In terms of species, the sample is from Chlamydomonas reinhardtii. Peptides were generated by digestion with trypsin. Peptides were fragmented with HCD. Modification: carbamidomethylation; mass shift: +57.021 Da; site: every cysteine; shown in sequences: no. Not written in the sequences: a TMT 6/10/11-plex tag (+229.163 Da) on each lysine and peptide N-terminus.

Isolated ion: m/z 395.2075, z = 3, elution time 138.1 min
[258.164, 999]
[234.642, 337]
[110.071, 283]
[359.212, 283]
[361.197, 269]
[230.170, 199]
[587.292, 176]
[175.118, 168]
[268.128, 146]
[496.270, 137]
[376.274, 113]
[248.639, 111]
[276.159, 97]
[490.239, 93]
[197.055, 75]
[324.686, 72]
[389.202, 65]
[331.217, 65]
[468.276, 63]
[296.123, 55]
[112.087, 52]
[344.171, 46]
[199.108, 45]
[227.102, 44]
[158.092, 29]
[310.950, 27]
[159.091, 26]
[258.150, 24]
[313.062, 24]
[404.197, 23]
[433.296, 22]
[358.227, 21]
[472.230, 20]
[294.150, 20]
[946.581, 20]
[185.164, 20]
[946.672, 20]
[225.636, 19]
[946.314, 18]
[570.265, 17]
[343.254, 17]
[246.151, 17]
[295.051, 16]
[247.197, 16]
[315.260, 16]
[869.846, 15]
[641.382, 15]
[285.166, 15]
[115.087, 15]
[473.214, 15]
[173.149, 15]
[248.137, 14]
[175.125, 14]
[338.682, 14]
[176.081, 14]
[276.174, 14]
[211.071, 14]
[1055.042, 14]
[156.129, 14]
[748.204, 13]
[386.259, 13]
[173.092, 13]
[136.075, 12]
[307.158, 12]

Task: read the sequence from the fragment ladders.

Precursor: m/z 395.2075; charge: 3+; neutral mass: 1182.601 Da.

y ladder as read from the C-terminus, with water plus a proton (19.018) as the base:
y1 175.118: +156.100 = R
y2 361.197: +186.079 = W
y3 490.239: +129.042 = E
y4 587.292: +97.053 = P
Delta (MH+ - last y): 596.32 = an unresolved gap

In the b series, reading runs from the N-terminus and begins at a proton (1.007):
b1 359.212: +358.205 = E with the terminal +229.16
b2 496.270: +137.058 = H

From b 496.270, y 587.292 and the neutral mass: 101.05 = T

The peptide assignment is EHTPEWR, for which the calculated mass is 1182.598 Da.

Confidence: 0.99
Identified fragments: 110.071 (Imm-H), 112.087 (Imm-R-NH3), 158.092 (y1-NH3), 159.091 (Imm-W), 175.118 (y1), 199.108 (internal-TP), 227.102 (internal-PE), 230.170 (tag ion), 248.639 (b2^2), 294.150 (y4^2), 331.217 (a1), 338.682 (b4-H2O^2), 344.171 (y2-NH3), 359.212 (b1), 361.197 (y2), 389.202 (precursor-H2O^3), 404.197 (y6-H2O^2), 468.276 (a2), 472.230 (y3-H2O), 473.214 (y3-NH3), 490.239 (y3), 496.270 (b2), 570.265 (y4-NH3), 587.292 (y4)